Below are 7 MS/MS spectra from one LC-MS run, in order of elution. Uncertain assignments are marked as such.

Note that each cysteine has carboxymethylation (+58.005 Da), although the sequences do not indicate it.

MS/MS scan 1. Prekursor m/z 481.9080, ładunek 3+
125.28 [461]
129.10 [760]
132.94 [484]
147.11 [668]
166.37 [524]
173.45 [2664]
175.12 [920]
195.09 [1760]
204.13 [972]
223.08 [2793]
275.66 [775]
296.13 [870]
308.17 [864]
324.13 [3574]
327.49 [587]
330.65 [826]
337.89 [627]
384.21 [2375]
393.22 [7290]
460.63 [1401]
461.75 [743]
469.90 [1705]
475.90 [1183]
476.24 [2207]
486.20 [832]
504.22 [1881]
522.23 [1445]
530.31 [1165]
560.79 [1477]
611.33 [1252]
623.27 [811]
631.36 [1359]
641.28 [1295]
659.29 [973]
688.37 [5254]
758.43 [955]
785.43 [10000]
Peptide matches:
1. (fo)-GHTPTHPGTLNQR, strong
Formula: C60H94N22O20
Monoisotopic mass: 1442.7015 Da
Share of listed intensity explained: 76%
Protein's organism: Mus musculus
Ions assigned:
y7: 785.43
y7^2+: 393.22
y6: 688.37
b3: 324.13
b2: 223.08
y7-18^2+: 384.21
precursor-17^3+: 476.24
b5-18: 504.22
a2: 195.09
y10^2+: 560.79
b5: 522.23
y5: 631.36
b6-18: 641.28
y11^2+: 611.33
precursor-18^3+: 475.90
y4: 530.31
b6: 659.29
y1: 175.12
a3: 296.13
y8^2+: 461.75

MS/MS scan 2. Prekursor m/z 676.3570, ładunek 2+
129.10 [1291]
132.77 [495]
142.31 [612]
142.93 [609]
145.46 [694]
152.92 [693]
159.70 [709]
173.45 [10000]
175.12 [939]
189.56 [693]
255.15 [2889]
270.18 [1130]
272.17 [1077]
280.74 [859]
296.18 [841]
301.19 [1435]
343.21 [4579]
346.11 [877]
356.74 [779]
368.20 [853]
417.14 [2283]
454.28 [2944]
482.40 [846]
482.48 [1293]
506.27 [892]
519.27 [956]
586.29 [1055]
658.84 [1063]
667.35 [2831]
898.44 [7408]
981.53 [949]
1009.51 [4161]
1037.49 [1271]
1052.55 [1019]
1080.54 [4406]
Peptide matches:
1. (fo)-LGVRPSQGGEAPR, very weak
Ions assigned:
y9: 898.44
y3: 343.21
b11: 1080.54
b10: 1009.51
b4: 454.28
y2-17: 255.15
precursor-18^2+: 667.35
a3: 270.18
y2: 272.17
y6: 586.29
a11: 1052.55
y10-17^2+: 519.27
y1: 175.12

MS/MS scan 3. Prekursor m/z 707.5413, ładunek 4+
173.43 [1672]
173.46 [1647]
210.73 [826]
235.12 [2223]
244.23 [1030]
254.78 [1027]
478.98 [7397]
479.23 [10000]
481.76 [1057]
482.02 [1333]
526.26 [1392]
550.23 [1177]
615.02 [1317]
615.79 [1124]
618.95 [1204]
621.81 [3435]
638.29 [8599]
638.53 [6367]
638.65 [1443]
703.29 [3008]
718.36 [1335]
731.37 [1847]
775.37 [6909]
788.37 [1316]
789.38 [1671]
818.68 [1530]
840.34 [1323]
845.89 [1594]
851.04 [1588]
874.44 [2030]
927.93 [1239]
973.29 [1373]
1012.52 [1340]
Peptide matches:
1. CDPHEATCYDDGKTYHVGEQWQK via the M+1 peak, strong
Formula: C120H168N32O44S2
Monoisotopic mass: 2825.1334 Da
Share of listed intensity explained: 18%
Protein's organism: Mus musculus
Ions assigned:
y6: 775.37
y7: 874.44
y14^2+: 845.89
b8: 973.29
y5: 718.36
y13^2+: 788.37

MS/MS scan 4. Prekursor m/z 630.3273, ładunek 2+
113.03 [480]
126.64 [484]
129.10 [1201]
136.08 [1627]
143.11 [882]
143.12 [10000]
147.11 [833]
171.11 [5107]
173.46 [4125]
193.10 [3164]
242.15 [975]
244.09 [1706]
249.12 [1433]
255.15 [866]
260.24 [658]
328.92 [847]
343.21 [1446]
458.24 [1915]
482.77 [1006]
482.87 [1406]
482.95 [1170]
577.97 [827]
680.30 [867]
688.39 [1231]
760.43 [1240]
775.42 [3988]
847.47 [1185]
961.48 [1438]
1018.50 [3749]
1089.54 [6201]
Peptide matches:
1. AVAGDASES(fo)ALLK, moderate
Ions assigned:
a2: 143.12
y11: 1089.54
b2: 171.11
y7: 775.42
y10: 1018.50
int. AGD: 244.09
y9: 961.48
y6: 688.39
y1-18: 129.10
b3: 242.15
y1: 147.11

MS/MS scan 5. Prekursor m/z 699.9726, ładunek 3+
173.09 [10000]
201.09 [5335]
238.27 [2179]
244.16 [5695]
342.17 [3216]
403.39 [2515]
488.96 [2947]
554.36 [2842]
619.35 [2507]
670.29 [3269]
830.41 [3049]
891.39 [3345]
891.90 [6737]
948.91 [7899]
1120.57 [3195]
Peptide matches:
1. AEDSGEYHCVYHFVSAPK via the M+1 peak, weak
Ions assigned:
a2: 173.09
y16^2+: 948.91
y2: 244.16
b2: 201.09
y15^2+: 891.39

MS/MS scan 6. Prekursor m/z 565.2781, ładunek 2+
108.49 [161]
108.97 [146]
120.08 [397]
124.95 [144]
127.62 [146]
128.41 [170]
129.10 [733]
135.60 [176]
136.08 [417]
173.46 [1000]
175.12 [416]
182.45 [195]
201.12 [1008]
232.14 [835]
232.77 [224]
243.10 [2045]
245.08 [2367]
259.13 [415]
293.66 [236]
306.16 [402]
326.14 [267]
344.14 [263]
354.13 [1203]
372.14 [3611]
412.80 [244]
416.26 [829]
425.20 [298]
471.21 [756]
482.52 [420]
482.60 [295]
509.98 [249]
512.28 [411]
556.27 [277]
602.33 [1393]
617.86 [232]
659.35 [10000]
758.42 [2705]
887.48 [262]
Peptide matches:
1. (fo)-VDEVGGEALGR, strong
Formula: C46H76N14O19
Monoisotopic mass: 1128.5411 Da
Share of listed intensity explained: 76%
Ions assigned:
y7: 659.35
b3: 372.14
y8: 758.42
int. DE: 245.08
b2: 243.10
y6: 602.33
b3-18: 354.13
y2: 232.14
y4: 416.26
b4: 471.21
y1: 175.12
precursor-18^2+: 556.27
a3: 344.14

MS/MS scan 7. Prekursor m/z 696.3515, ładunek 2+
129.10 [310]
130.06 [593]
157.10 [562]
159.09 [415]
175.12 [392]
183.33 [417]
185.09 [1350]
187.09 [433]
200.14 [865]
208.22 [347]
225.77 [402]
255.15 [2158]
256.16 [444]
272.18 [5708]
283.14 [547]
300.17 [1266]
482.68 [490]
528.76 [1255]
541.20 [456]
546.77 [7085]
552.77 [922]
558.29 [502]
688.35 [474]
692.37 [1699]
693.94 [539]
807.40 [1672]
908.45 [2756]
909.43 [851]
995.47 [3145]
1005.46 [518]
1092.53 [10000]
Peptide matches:
1. WLPSTS(fo)PVTGYR, strong
Formula: C64H94N16O19
Monoisotopic mass: 1390.6881 Da
Share of listed intensity explained: 74%
Protein's organism: Mus musculus
Ions assigned:
y10: 1092.53
y10^2+: 546.77
a2: 272.18
y9: 995.47
y8: 908.45
y6: 692.37
y7: 807.40
int. PS: 185.09
b2: 300.17
int. PS-28: 157.10
imm W: 159.09
y1: 175.12

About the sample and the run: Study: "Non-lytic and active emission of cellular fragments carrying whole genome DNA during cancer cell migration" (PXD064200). The sample was obtained from Mus musculus. Digest: trypsin. Acquisition was done on Orbitrap Fusion.